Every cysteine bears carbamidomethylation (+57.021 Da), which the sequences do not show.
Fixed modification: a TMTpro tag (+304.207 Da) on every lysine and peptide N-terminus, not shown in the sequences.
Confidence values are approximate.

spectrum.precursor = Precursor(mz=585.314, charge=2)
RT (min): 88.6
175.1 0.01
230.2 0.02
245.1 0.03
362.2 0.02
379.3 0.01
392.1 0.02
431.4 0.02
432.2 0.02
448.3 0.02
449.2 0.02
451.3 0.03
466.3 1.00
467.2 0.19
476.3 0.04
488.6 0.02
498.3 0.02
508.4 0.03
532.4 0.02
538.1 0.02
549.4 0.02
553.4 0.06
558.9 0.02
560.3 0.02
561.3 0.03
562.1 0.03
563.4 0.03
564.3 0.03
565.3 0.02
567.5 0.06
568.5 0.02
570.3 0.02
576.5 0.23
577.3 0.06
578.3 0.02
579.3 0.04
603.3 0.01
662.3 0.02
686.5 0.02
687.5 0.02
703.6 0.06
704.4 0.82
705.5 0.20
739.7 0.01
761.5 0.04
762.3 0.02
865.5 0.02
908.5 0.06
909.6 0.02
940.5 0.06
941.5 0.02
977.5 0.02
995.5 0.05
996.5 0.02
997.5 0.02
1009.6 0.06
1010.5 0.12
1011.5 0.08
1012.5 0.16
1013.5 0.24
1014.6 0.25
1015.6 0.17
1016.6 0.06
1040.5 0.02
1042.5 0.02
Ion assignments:
y2-NH3+ 245.1
y4-NH3+ 449.2
y4+ 466.3
y4+ isotope 467.2
b2+ 476.3
y5-NH3+ 564.3
p-H2O++ 576.5
b4+ 704.4
b4+ isotope 705.5
b5+ 761.5
b5+ isotope 762.3
b6+ 908.5
b6+ isotope 909.6
b7+ 995.5
b7+ isotope 996.5
Peptide: GNLDGFSR
Chance of being right: 99%
Also possible: nothing close
Explained intensity: 56%; Bonds covered: 5 of 7; Species: Homo sapiens; Neutral mass: 1168.613 Da; Order not fixed by the main ion series: G1-N2, L3-D4

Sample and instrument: In terms of species, the sample is from Homo sapiens. Sample conditions: strain: HEK293A; material: cells; extract: streptavidin pulldown of biotinylated proteins; multiplexed conditions: Galphaq(Q209L)-TurboID, Galphaq(wild type)-TurboID, TurboID-CaaX control. Proteins were cut into peptides with trypsin. Run on Orbitrap Fusion, fragmented with CID. Low-resolution MS/MS; allow 0.5 m/z on fragment masses.